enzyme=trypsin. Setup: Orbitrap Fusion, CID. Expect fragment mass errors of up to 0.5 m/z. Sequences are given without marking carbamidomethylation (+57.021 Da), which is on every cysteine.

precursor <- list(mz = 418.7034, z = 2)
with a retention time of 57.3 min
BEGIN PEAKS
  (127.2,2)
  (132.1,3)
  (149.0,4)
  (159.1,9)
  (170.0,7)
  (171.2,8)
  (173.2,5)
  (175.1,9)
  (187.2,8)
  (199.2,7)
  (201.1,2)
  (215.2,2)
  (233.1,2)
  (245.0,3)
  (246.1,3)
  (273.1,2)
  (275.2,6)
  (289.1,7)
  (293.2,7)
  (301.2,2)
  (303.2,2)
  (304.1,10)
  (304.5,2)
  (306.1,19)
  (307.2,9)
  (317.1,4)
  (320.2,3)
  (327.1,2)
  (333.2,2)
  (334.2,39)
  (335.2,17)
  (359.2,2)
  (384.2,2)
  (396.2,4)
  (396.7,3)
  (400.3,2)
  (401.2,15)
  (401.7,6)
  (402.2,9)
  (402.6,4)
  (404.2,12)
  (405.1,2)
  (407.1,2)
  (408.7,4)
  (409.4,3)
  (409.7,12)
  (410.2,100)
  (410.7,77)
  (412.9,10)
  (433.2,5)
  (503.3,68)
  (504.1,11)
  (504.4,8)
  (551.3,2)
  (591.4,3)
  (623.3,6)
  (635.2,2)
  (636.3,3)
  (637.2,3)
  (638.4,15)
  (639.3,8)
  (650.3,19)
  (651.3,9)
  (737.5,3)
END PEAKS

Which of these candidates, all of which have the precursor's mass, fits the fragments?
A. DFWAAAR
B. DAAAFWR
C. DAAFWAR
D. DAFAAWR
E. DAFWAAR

The answer is DAFWAAR, option E. Matched fragment ions of the b and y series: 4 for A, 3 for B, 6 for C, 6 for D and 8 for E.

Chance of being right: 0.90
Peaks accounted for:
  175.1 y1
  187.2 b2
  246.1 y2
  306.1 a3
  334.2 b3
  409.7 parent-H2O 2+
  503.3 y4
  504.1 y4 isotope
  591.4 b5
  650.3 y5
  651.3 y5 isotope